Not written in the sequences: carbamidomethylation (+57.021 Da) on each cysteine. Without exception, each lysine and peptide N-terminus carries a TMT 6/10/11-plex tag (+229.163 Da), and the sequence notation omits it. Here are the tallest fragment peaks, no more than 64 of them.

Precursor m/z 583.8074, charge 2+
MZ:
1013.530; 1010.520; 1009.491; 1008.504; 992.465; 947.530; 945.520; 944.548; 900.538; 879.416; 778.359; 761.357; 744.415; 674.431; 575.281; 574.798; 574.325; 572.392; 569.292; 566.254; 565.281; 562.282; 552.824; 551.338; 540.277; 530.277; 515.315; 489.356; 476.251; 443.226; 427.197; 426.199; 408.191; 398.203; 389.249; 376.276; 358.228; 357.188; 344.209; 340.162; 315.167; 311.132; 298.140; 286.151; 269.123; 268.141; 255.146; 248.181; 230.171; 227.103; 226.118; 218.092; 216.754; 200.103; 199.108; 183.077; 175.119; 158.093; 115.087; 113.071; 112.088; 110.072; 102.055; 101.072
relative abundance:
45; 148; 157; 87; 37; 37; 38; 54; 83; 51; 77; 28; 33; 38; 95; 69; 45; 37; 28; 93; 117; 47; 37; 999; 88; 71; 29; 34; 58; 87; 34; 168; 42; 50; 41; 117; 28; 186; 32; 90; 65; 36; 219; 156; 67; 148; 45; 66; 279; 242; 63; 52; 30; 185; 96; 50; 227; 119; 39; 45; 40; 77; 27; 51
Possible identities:
#1 NSMSETLR - 0.90
Calculated monoisotopic mass: 1165.5964 Da; Bonds covered: 5 of 7; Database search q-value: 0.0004; Stretches of unproven order: S2-M3, S4-E5
Annotated peaks: 175.12: y1; 389.25: y3; 344.21: b1; 562.28: b3; 778.36: b5; 879.42: b6; 158.09: y1-17; 574.80: parent-18(2+); 102.06: Imm-E; 112.09: Imm-R-17; 230.17: intact tag

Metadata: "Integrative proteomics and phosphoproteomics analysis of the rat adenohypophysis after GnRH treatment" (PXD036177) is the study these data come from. Material from Rattus norvegicus was analysed. Conditions of this sample: material: adenohypophysis; multiplexed conditions: negative control and GnRH (gonadorelin) treated. Proteolysis was carried out with trypsin. MS/MS on Q Exactive HF, fragmentation by HCD.